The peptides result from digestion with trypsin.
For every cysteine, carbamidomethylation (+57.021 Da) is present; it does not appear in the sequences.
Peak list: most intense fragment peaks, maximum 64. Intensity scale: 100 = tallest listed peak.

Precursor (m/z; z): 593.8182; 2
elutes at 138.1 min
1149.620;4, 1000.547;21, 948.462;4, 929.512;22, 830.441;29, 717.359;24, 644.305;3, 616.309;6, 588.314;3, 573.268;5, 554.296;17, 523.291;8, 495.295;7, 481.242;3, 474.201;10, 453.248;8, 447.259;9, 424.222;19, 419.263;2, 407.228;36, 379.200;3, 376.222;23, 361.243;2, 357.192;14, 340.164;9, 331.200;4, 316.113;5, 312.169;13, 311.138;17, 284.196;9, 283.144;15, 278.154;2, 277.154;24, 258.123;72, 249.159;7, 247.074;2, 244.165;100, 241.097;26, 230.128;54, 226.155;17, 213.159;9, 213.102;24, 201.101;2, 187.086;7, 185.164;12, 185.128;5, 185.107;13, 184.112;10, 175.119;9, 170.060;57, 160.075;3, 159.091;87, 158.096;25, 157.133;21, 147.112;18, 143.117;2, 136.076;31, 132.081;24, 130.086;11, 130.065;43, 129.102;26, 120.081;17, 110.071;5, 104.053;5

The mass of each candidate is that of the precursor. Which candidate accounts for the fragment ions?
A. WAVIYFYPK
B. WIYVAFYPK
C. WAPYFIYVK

A; WAVIYFYPK.

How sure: confident, 99%
Peak annotations: 147.112 -> y1+ | 244.165 -> y2+ | 407.228 -> y3+ | 554.296 -> y4+ | 717.359 -> y5+ | 830.441 -> y6+ | 929.512 -> y7+ | 1000.547 -> y8+ | 258.123 -> b2+ | 357.192 -> b3+ | 129.102 -> y1-H2O+ | 130.086 -> y1-NH3+ | 226.155 -> y2-H2O+ | 230.128 -> a2+ | 185.164 -> int VI-CO | 213.159 -> int VI | 249.159 -> int IY-CO | 277.154 -> int IY | 283.144 -> int YF-CO | 284.196 -> int AVI | 311.138 -> int YF | 376.222 -> int VIY | 424.222 -> int IYF | 447.259 -> int AVIY | 474.201 -> int YFY | 523.291 -> int VIYF | 120.081 -> imm F | 136.076 -> imm Y | 159.091 -> imm W